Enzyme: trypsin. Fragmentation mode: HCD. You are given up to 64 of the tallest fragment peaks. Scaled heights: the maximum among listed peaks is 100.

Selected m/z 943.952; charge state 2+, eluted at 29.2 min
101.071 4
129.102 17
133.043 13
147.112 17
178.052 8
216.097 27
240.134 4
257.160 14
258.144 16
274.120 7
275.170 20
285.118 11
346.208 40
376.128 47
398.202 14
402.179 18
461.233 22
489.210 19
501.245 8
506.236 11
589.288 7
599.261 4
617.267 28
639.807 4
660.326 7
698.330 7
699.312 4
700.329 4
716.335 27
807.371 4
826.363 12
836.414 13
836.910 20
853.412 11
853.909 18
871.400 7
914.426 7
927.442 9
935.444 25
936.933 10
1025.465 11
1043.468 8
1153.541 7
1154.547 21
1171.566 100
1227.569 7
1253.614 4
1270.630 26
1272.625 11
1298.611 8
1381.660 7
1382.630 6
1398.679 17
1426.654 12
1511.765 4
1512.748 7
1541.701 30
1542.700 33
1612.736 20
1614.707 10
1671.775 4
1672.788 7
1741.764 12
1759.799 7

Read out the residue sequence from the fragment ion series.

In neutral form, the 2+ precursor at m/z 943.952 has a mass of 1885.889 Da.

y series, read from the C-terminus, starting from water plus a proton (19.018):
y1 147.112: +128.094 = K
y2 275.170: +128.058 = Q
y3 346.208: +71.038 = A
y4 461.233: +115.025 = D
y5 589.288: +128.055 = Q
y6 660.326: +71.038 = A
y 1171.566: +511.240 = a gap, not read here
y 1270.630: +99.064 = V
y 1398.679: +128.049 = Q
y 1511.765: +113.086 = L/I
End of the y ladder to MH+: 375.13 = a gap, not read here

b series, N-terminal residue first, counted from a proton (1.007):
b2 216.097: +215.090 = a gap (could be N + T, or Q + S, in either order)
b3 376.128: +160.031 = C(+57.02)
b4 489.210: +113.082 = L/I
b5 617.267: +128.057 = Q
b6 716.335: +99.068 = V
b 1227.569: +511.234 = a gap, not read here
b 1298.611: +71.042 = A
b 1426.654: +128.043 = Q
b 1612.736: +186.082 = a gap (could be W, or A + D, or E + G, or S + V, in either order)
Delta mass, final b ion to full peptide (MH+ minus water): 256.15 = a gap (could be K + Q, in either order)

What the steps support is [215.090 Da]C[Carbamidomethyl]LQV[511.234 Da]AQDAQK; they leave the rest open. Each L may be isoleucine.

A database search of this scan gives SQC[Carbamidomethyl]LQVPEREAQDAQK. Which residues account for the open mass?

The gap of 215.090 is SQ, calculated 215.091.
The gap of 511.234 is PERE, calculated 511.239.
The peptide's calculated mass is 1885.895 Da.

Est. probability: 0.99
Labelled peaks: [(101.071, "Imm-Q"), (129.102, "y1-H2O"), (133.043, "Imm-C(cam)"), (147.112, "y1"), (216.097, "b2"), (257.160, "y2-H2O"), (258.144, "y2-NH3"), (274.120, "internal-C[Carbamidomethyl]L"), (275.170, "y2"), (346.208, "y3"), (376.128, "b3"), (402.179, "internal-QC[Carbamidomethyl]L"), (461.233, "y4"), (489.210, "b4"), (501.245, "internal-C[Carbamidomethyl]LQV"), (589.288, "y5"), (599.261, "b5-H2O"), (617.267, "b5"), (660.326, "y6"), (698.330, "b6-H2O"), (699.312, "b6-NH3"), (716.335, "b6"), (836.414, "y14²⁺"), (836.910, "y14²⁺ M+1"), (935.444, "prec-NH3²⁺"), (1153.541, "y10-H2O"), (1154.547, "y10-NH3"), (1171.566, "y10"), (1227.569, "b10"), (1253.614, "y11-NH3"), (1270.630, "y11"), (1298.611, "b11"), (1381.660, "y12-NH3"), (1398.679, "y12"), (1426.654, "b12"), (1511.765, "y13"), (1541.701, "b13"), (1542.700, "b13 M+1"), (1612.736, "b14"), (1671.775, "y14"), (1672.788, "y14 M+1")]